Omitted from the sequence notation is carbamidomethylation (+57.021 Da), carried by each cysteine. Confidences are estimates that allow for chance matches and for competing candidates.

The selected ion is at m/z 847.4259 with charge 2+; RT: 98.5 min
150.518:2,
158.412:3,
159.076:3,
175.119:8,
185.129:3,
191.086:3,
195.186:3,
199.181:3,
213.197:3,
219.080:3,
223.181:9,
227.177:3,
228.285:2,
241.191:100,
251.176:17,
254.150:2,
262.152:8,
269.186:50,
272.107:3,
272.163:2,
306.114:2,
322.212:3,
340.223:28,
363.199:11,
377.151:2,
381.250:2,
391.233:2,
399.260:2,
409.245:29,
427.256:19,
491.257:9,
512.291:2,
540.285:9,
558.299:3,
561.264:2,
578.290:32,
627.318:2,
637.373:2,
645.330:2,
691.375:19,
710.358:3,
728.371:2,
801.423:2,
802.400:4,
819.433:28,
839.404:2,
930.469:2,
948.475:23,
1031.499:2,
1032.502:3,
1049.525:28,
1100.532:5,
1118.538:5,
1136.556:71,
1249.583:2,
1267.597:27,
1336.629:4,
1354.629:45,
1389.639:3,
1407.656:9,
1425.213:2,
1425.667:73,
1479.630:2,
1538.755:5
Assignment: [+42.0106]-LIASMSTEQLSQTSR
Assignment confidence: 75%
Neutral mass: 1692.837 Da
Explained peaks: 159.076 is int. AS, 175.119 is y1, 185.129 is int. IA, 191.086 is int. SM-CO, 219.080 is int. SM, 241.191 is a2, 251.176 is b2-H2O, 254.150 is int. IAS-H2O, 262.152 is y2, 269.186 is b2, 272.163 is int. IAS, 306.114 is int. SMS, 322.212 is b3-H2O, 340.223 is b3, 363.199 is y3, 377.151 is int. ASMS, 399.260 is a4, 409.245 is b4-H2O, 427.256 is b4, 491.257 is y4, 540.285 is b5-H2O, 558.299 is b5, 561.264 is y5-NH3, 578.290 is y5, 627.318 is b6-H2O, 645.330 is b6, 691.375 is y6, 728.371 is b7-H2O, 801.423 is y7-H2O, 802.400 is y7-NH3, 819.433 is y7, 930.469 is y8-H2O, 948.475 is y8, 1032.502 is y9-NH3, 1049.525 is y9, 1118.538 is y10-H2O, 1136.556 is y10, 1249.583 is y11-H2O, 1267.597 is y11, 1336.629 is y12-H2O, 1354.629 is y12, 1407.656 is y13-H2O, 1425.667 is y13, 1538.755 is y14

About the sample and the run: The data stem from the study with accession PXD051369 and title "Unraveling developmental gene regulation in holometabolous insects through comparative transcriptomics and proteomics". Biological source: Bombyx mori. Recorded for this sample: material: whole animal; time: egg, freshly laid (white); stage: egg. Protein digestion was performed with trypsin. Which instrument and fragmentation? Orbitrap Exploris 480 and HCD.